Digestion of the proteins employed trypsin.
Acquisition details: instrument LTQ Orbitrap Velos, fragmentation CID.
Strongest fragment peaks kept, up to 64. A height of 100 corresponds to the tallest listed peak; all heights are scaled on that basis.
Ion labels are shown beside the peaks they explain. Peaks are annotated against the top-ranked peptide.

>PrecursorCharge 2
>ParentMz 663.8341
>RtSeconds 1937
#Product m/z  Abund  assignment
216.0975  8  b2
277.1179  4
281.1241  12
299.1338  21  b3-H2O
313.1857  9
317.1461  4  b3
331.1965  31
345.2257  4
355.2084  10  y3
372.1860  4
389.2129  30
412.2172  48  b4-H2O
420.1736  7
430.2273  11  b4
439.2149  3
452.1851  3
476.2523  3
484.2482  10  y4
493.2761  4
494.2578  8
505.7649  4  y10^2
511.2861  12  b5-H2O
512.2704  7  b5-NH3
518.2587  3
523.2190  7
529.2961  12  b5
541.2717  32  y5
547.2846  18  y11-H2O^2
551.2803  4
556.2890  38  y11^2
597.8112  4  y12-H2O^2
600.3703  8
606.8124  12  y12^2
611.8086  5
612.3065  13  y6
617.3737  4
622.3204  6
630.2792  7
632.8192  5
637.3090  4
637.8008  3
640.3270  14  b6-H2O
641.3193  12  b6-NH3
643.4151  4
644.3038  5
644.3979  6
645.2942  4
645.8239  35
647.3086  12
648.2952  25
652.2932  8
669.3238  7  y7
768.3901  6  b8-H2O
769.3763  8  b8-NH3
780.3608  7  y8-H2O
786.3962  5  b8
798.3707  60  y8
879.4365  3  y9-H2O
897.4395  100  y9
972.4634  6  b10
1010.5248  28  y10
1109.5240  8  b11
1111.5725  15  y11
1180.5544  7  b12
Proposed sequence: NTTIVEGAGEHAK
Reliability: firm, 99%
Precursor error: -2.9 ppm | Cleavages seen: 12 of 12 | Specificity: one end was not made by the enzyme | Order not fixed by the main ion series: none